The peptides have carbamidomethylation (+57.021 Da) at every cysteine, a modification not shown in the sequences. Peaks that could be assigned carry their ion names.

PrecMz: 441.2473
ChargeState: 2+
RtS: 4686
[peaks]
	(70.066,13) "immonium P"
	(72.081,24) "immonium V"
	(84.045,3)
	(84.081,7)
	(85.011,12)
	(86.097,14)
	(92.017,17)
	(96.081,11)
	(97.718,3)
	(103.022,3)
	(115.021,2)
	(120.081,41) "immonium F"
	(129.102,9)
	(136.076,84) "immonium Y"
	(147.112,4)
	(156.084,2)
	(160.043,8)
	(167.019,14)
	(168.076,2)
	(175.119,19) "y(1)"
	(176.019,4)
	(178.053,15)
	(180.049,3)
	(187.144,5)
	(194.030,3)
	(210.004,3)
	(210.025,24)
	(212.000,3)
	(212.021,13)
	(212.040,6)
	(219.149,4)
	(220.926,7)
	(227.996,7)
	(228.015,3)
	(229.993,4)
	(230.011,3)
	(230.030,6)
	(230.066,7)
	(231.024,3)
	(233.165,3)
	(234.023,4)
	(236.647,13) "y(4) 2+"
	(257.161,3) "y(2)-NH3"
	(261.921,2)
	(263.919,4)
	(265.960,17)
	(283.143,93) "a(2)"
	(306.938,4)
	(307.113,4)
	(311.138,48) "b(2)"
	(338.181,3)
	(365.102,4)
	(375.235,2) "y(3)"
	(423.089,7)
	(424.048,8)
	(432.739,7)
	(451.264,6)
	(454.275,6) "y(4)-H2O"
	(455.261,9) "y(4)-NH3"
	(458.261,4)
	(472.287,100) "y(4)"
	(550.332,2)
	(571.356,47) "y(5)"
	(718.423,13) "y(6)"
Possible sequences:
* YFVPTVR 99%
Share of listed intensity explained: 62%
Cleavages seen: 5 of 6
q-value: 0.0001
From protein: Cleavage and polyadenylation specificity factor subunit 1 (Cpsf160, Q9V726)
Precursor neutral mass: 880.480 Da
Order taken from the database: T5-V6

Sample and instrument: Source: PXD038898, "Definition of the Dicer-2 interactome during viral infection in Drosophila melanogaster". The sample was sourced from Drosophila melanogaster. Recorded for this sample: material: whole adult flies; extract: anti-GFP immunoprecipitate. The enzyme used for digestion was trypsin. Measurements were performed with Q Exactive as the instrument.